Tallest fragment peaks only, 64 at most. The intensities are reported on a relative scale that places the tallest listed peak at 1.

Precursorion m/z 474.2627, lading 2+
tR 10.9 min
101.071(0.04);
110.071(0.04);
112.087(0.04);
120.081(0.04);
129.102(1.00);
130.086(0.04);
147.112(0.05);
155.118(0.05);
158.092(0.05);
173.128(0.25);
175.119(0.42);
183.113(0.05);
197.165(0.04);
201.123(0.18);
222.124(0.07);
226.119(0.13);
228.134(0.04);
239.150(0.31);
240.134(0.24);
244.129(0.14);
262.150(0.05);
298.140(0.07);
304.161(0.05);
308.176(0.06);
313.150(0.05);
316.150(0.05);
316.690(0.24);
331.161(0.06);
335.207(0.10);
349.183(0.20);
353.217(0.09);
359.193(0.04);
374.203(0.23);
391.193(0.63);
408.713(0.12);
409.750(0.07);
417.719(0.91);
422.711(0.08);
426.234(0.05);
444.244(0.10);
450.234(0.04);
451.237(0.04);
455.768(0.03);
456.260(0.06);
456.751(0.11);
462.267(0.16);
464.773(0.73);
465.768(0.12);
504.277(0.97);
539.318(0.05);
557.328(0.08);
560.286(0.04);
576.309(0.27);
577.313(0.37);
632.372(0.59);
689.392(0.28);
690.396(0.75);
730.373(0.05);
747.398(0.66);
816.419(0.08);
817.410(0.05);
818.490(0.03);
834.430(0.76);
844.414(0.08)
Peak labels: 175.119 is y1 +R; 304.161 is y2 +E; 391.193 is y3 +S; 504.277 is y4 +L; 632.372 is y5 +K; 316.690 is y5++; 747.398 is y6 +D; 374.203 is y6++; 834.430 is y7 +S; 417.719 is y7++; 201.123 is b2 +LS; 316.150 is b3 +D; 444.244 is b4 +K; 557.328 is b5 +L; 158.092 is y1-NH3; 244.129 is y4-NH3++; 308.176 is y5-NH3++; 730.373 is y6-NH3; 816.419 is y7-H2O; 817.410 is y7-NH3; 408.713 is y7-H2O++; 183.113 is b2-H2O; 298.140 is b3-H2O; 426.234 is b4-H2O; 539.318 is b5-H2O; 173.128 is a2; 313.150 is SDK-H2O internal; 331.161 is SDK internal; 112.087 is imm. R-NH3
Matches:
  LSDKLSER (confidence 99%)
Modified residues: none
Chemical formula: C39H70N12O15
Intensity explained: 55%
Cleavages seen: 7 of 7
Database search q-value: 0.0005
Protein: Mitochondrial intermediate peptidase (MIPEP, Q99797)
Protein positions: 324-331
Residues whose order the peaks leave open: none
Probably mixed in: QKLNLSSR [z=2] - 262.150 is y2; 349.183 is y3; 462.267 is y4; 576.309 is y5; 689.392 is y6

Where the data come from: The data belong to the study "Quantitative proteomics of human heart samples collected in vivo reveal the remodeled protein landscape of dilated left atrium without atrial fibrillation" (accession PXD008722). The sample analysed here came from Homo sapiens. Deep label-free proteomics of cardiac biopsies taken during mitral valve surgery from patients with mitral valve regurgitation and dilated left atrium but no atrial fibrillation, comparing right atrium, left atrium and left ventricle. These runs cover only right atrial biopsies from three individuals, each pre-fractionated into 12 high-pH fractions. Sample conditions: material: right atrium biopsy; clinical group: mitral valve regurgitation; fraction: 6. The protease used was trypsin. MS instrument: Q Exactive | fragmentation: HCD.